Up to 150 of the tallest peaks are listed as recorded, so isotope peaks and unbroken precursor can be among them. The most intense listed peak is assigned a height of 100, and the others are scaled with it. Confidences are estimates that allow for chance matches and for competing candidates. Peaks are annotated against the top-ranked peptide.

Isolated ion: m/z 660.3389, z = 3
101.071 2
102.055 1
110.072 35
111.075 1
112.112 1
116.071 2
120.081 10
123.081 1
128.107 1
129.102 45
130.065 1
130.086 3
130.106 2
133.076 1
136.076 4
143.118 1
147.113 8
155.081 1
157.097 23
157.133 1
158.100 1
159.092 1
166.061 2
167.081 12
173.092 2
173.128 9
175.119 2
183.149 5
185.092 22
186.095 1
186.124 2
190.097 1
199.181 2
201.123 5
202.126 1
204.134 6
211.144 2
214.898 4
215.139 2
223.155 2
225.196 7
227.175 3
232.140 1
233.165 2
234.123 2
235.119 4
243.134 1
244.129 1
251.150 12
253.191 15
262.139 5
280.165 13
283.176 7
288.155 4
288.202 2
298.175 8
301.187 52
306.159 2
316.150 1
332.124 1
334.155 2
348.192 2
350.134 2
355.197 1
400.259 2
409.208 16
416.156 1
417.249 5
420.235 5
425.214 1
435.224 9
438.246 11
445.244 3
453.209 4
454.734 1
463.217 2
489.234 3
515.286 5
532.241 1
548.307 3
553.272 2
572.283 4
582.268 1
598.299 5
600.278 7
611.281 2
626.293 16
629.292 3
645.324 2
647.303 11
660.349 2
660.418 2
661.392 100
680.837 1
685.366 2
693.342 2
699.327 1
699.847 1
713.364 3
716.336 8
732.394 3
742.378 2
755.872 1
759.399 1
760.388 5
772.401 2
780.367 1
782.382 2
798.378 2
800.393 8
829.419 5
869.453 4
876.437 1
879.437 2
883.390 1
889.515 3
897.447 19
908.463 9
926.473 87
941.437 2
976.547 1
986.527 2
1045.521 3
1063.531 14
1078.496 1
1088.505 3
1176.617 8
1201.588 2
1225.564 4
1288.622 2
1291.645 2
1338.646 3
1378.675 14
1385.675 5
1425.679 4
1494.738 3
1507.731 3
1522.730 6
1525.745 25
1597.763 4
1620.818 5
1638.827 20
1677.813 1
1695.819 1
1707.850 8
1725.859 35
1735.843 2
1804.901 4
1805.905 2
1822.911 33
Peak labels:
147.113 → y1 +K
204.134 → y2 +G
301.187 → y3 +P
438.246 → y4 +H
553.272 → y5 +D
716.336 → y6 +Y
829.419 → y7 +L
926.473 → y8 +P
1063.531 → y9 +H
1176.617 → y10 +L
1291.645 → y11 +D
1378.675 → y12 +S
1525.745 → y13 +F
1638.827 → y14 +L
1725.859 → y15 +S
1822.911 → y16 +P
157.097 → b2 +GV
130.086 → y1-NH3
186.124 → y2-H2O
283.176 → y3-H2O
420.235 → y4-H2O
908.463 → y8-H2O
454.734 → y8-H2O 2+
1045.521 → y9-H2O
680.837 → y12-H2O 2+
1507.731 → y13-H2O
1620.818 → y14-H2O
1707.850 → y15-H2O
1804.901 → y16-H2O
879.437 → b16-H2O 2+
129.102 → a2
155.081 → internal PG
167.081 → internal PS-H2O
173.128 → internal SL-CO
183.149 → internal PL-CO
185.092 → internal PS
201.123 → internal SL
211.144 → internal PL
223.155 → internal LH-CO
235.119 → internal HP
251.150 → internal LH
280.165 → internal PSL-H2O
298.175 → internal PSL
316.150 → internal SDL
332.124 → internal FSD-H2O
348.192 → internal SLF
350.134 → internal FSD
416.156 → internal YDH
435.224 → internal SLFS
445.244 → internal PSLF
453.209 → internal SDLH
463.217 → internal LFSD
489.234 → internal PLYD
626.293 → internal PLYDH
647.303 → internal PSLFSD
110.072 → Imm-H
120.081 → Imm-F
136.076 → Imm-Y
111.075 → Imm-H M+1
130.106 → a2 M+1
158.100 → b2 M+1
186.095 → internal PS M+1
202.126 → internal SL M+1
1805.905 → y16-H2O M+1
Best candidate: GVPSLFSDLHPLYDHPGK
Reliability: confident
Formula: C92H135N23O26
Precursor error: +0.0 ppm
Explained intensity: 65%
Measured neutral mass: 1977.995 Da
Order not shown by the fragments: G1-V2

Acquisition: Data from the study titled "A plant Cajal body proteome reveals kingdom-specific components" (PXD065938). Origin (species): Nicotiana benthamiana. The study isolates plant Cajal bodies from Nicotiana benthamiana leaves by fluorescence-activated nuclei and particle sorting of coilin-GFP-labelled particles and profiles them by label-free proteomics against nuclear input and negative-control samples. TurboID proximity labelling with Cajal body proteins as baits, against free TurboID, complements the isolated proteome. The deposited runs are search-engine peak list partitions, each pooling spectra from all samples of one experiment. Sample conditions: material: leaf; extract: streptavidin-enriched biotinylated proteins; treatment: biotin labelling; method: Q Exactive HF, top7; pooled peak list. Protease: trypsin. Fragment m/z values are singly charged equivalents where a charge could be assigned, and as recorded otherwise.